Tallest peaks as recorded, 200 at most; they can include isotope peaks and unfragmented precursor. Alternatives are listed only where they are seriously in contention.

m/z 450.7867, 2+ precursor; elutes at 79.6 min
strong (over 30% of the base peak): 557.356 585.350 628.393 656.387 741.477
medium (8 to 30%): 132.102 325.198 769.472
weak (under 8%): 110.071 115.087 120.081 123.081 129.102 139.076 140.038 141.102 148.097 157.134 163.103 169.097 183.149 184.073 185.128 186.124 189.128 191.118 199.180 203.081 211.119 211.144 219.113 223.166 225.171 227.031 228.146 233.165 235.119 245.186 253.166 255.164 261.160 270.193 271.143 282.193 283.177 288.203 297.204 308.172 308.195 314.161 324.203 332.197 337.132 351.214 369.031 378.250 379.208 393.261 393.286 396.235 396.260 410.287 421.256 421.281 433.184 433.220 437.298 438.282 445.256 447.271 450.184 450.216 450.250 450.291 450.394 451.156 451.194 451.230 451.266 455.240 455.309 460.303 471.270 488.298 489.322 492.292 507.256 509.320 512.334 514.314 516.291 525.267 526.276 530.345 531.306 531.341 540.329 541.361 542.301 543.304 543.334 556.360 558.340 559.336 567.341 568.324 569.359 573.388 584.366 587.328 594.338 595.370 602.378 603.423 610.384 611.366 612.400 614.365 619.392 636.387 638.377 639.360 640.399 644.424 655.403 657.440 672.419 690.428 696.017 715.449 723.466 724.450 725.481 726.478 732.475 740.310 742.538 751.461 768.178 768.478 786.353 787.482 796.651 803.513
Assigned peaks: 132.102 = y1 +L | 245.186 = y2 +L | 732.475 = y6 | 803.513 = y7 +A | 169.097 = b2 +PA | 325.198 = b3 +R | 438.282 = b4 +L | 585.350 = b5 +F | 656.387 = b6 +A | 769.472 = b7 +L | 715.449 = y6-NH3 | 308.172 = b3-NH3 | 421.256 = b4-NH3 | 567.341 = b5-H2O | 568.324 = b5-NH3 | 638.377 = b6-H2O | 639.360 = b6-NH3 | 751.461 = b7-H2O | 141.102 = a2 | 297.204 = a3 | 410.287 = a4 | 557.356 = a5 | 628.393 = a6 | 741.477 = a7 | 157.134 = int. AL-CO | 185.128 = int. AL | 191.118 = int. FA-CO | 219.113 = int. FA | 228.146 = int. AR | 233.165 = int. LF-CO | 261.160 = int. LF | 270.193 = int. RL | 332.197 = int. LFA | 488.298 = int. ARLF | 120.081 = F immonium
ID: PARLFALL
Estimated confidence: almost certain, 99%
Other contenders: nothing close
Molecular formula: C44H73N11O9 | Precursor mass error: -0.5 ppm | Backbone bonds with an ion: 7 of 7 | Organism: Homo sapiens | Measured neutral mass: 899.559 Da

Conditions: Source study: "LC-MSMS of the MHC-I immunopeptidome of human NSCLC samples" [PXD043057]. organism=Homo sapiens. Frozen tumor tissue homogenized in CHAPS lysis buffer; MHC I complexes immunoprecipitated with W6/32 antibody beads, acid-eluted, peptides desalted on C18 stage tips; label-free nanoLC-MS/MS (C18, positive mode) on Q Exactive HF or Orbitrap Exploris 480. Recorded for this sample: material: lung tumor tissue; clinical group: non-small cell lung carcinoma; extract: MHC class I immunoprecipitation (W6/32), eluted peptides. No digest: the peptides were measured without adding a protease.